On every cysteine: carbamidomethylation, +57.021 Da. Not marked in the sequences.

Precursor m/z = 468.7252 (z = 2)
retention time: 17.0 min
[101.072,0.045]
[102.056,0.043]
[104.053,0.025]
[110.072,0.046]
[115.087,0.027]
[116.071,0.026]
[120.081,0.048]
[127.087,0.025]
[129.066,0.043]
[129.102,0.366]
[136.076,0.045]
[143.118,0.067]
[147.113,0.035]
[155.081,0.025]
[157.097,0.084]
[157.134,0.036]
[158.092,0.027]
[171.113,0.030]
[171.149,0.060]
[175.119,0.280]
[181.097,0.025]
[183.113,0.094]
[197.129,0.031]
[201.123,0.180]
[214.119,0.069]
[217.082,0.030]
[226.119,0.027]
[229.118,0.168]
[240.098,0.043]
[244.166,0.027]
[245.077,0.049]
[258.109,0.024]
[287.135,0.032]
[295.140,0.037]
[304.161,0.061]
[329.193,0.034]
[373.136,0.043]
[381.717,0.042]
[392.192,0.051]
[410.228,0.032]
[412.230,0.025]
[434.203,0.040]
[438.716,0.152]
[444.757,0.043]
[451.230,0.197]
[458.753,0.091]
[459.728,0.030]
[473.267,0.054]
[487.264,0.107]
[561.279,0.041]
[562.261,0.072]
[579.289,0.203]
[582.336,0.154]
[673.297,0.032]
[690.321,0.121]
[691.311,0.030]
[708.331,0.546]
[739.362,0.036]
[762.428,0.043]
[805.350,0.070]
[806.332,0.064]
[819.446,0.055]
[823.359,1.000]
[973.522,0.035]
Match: DLEQFER
Confidence: strong
Could also be: LDEQFER - very weak
PTMs: none | Error: +1.1 ppm | Intensity explained: 37% | Backbone bonds with an ion: 5 of 6 | From protein: Dynamin-binding protein (DNMBP, Q6XZF7) | Position in protein: 1076-1082 | Taxon: Homo sapiens | Observed mass: 935.436 Da
What each peak is, taking the likeliest candidate: [(101.072, "imm(Q)"), (102.056, "imm(E)"), (120.081, "imm(F)"), (158.092, "y1-NH3"), (175.119, "y1"), (201.123, "a2"), (229.118, "b2"), (287.135, "y2-NH3"), (304.161, "y2"), (434.203, "y3-NH3"), (451.230, "y3"), (561.279, "y4-H2O"), (562.261, "y4-NH3"), (579.289, "y4"), (690.321, "y5-H2O"), (691.311, "y5-NH3"), (708.331, "y5")]

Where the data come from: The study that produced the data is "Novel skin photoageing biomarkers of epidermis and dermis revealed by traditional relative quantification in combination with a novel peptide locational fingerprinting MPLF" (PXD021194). The material is from Homo sapiens. Proteins were cut into peptides with trypsin. Measured on Q Exactive.